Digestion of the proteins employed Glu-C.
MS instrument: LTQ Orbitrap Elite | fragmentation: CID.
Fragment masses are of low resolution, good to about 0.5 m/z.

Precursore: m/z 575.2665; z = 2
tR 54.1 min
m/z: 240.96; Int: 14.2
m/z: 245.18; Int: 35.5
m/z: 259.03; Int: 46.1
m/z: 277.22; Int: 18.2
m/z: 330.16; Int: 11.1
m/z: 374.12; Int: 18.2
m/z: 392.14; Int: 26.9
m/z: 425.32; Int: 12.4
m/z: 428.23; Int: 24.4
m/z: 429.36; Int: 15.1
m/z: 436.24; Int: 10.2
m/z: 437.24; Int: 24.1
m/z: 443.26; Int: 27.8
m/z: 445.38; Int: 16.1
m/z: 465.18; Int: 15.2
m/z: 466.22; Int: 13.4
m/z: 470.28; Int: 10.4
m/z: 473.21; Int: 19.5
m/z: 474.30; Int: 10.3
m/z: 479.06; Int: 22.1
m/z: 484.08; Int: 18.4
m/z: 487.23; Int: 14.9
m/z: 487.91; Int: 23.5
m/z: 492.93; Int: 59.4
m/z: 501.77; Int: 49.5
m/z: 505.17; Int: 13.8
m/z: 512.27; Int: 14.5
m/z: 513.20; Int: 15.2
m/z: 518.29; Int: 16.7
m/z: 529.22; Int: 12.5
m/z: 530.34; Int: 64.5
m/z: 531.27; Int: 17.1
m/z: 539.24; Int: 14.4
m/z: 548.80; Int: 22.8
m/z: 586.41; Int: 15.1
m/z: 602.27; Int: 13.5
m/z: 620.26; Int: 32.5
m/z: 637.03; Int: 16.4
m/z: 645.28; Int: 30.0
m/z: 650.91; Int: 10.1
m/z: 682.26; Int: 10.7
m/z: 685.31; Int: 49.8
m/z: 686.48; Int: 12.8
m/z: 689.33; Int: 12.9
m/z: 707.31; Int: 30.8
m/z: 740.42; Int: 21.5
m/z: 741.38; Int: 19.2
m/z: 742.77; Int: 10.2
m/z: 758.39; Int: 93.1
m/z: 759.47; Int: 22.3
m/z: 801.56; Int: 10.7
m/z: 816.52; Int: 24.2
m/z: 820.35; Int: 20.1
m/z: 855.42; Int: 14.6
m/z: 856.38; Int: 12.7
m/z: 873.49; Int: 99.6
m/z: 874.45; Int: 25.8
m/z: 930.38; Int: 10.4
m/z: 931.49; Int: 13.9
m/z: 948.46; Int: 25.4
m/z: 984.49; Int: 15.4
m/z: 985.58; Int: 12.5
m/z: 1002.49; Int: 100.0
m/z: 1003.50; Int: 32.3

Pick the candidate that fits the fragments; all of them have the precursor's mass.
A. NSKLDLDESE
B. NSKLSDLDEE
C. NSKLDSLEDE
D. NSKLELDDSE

Candidate B. Matching the b and y ions to the spectrum gives 10 for A, 18 for B, 13 for C and 11 for D.

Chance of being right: 99%
Annotation: 277.22 y2, 330.16 b3, 374.12 y3-H2O, 392.14 y3, 425.32 b4-H2O, 443.26 b4, 487.23 y4-H2O, 501.77 b9 2+, 505.17 y4, 512.27 b5-H2O, 518.29 y9 2+, 530.34 b5, 531.27 b5 M+1, 602.27 y5-H2O, 620.26 y5, 645.28 b6, 707.31 y6, 740.42 b7-H2O, 758.39 b7, 759.47 b7 M+1, 820.35 y7, 855.42 b8-H2O, 873.49 b8, 874.45 b8 M+1, 948.46 y8, 984.49 b9-H2O, 1002.49 b9, 1003.50 b9 M+1